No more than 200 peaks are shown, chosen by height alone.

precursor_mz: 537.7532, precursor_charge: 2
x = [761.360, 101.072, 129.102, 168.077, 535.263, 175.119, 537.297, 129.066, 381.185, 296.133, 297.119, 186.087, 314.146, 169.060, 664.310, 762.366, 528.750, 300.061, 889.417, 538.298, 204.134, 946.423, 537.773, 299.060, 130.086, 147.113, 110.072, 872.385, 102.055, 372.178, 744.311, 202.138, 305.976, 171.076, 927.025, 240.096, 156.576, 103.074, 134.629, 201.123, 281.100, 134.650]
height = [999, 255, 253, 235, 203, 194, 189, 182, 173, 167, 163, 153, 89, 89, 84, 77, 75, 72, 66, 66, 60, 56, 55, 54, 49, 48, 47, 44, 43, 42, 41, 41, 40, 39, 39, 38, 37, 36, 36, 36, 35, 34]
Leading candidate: QGQPESC(cam)LR
Probability: 99%
Modifications: carbamidomethylation on C7 | Elemental formula: C42H71N15O16S | Calculated mass: 1073.4924 Da | Error: -0.5 ppm | Intensity explained: 67% | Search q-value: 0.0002 | Protein match: Solute carrier family 22 member 6 (SLC22A6, Q4U2R8) | Precursor neutral mass: 1073.492 Da | Order taken from the database: Q1-G2, S6-L8
Peak annotations: 101.072: a1, 102.055: Imm-E, 168.077: b2-H2O, 169.060: b2-NH3, 175.119: y1, 186.087: b2, 296.133: b3-H2O, 297.119: b3-NH3, 314.146: b3, 372.178: y6-H2O(2+), 381.185: y6(2+), 528.750: precursor-H2O(2+), 535.263: y4, 664.310: y5, 761.360: y6, 762.366: y6 13C, 872.385: y7-NH3, 889.417: y7

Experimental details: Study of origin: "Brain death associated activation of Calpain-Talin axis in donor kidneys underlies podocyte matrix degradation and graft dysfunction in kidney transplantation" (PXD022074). Organism(s): Homo sapiens. Proteins were cut into peptides with trypsin. Recorded on Q Exactive HF.